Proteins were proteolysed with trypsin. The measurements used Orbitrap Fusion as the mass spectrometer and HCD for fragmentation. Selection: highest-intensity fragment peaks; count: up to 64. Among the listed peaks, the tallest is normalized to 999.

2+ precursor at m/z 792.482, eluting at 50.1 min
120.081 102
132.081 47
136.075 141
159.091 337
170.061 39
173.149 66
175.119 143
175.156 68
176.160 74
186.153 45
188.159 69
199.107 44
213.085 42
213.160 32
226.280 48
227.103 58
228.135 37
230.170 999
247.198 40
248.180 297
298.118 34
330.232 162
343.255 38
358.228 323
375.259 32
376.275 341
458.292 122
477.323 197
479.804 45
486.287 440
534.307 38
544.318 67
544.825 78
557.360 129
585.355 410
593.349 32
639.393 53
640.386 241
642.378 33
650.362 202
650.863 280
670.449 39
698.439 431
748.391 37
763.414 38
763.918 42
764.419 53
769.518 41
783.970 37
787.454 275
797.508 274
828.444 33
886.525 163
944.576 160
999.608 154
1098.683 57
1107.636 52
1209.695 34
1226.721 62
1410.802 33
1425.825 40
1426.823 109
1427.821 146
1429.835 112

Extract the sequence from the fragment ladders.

Precursor m/z = 792.482, charge = 2+, neutral mass = 1582.949 Da.

y ions in order from the C-terminus, measured from water plus a proton (19.018):
y1 376.275: +357.257 = K(+229.16)
y2 477.323: +101.048 = T
y3 640.386: +163.063 = Y
y4 787.454: +147.068 = F
y5 886.525: +99.071 = V
y6 999.608: +113.083 = L/I
y7 1098.683: +99.075 = V
Difference between MH+ and the last y ion: 485.27 = a gap consistent with Q + Q, after taking off the terminal +229.16

The b ladder begins at 1.007 (a proton) and is read from the N-terminus:
b1 358.228: +357.221 = Q with the terminal +229.16
b2 486.287: +128.059 = Q
b3 585.355: +99.068 = V
b4 698.439: +113.084 = L/I
b5 797.508: +99.069 = V
b6 944.576: +147.068 = F
b7 1107.636: +163.060 = Y
The last b ion falls 458.31 short of MH+ minus water, which corresponds to a gap that may be K(+229.16) + T (this step gives no order)

With a calculated mass of 1582.949 Da, (+229.16)-QQVLVFYTK(+229.16) is the matched peptide. The ladders do not distinguish L from I.

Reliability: confident, 99%
Peak labels: y(1)+ 376.28, y(2)+ 477.32, y(3)+ 640.39, y(4)+ 787.45, y(5)+ 886.53, y(6)+ 999.61, y(7)+ 1098.68, b(1)+ 358.23, b(2)+ 486.29, b(3)+ 585.36, b(4)+ 698.44, b(5)+ 797.51, b(6)+ 944.58, b(7)+ 1107.64, a(1)+ 330.23, a(2)+ 458.29, a(3)+ 557.36, a(4)+ 670.45, prec-NH3++ 783.97, int(VL) 213.16, int(QV) 228.14, immonium F 120.08, immonium Y 136.08, intact tag 230.17